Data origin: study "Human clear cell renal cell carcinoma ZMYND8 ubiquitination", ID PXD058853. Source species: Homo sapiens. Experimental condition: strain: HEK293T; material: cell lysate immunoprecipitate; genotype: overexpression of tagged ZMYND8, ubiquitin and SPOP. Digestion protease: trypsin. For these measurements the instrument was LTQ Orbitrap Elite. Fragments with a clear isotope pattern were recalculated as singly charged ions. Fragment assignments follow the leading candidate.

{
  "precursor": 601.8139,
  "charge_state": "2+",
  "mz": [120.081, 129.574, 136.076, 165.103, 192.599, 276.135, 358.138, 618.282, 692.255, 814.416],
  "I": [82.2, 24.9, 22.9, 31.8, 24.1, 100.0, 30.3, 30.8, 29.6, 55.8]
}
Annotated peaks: 358.138 [y3 +DSH], 618.282 [y5 +FL], 814.416 [y7 +PV], 276.135 [b2 +FQ], 120.081 [imm. F]
Proposed sequence: FQLPVFLDSH
Estimated probability: 85%
Formula: C58H83N13O15
Mass error: +0.1 ppm
Intensity explained: 69%
Backbone bonds with an ion: 4 of 9
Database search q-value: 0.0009
Protein's organism: Homo sapiens
Neutral mass: 1201.613 Da
Order taken from the database: F1-Q2, P4-V5, F6-L7, D8-H10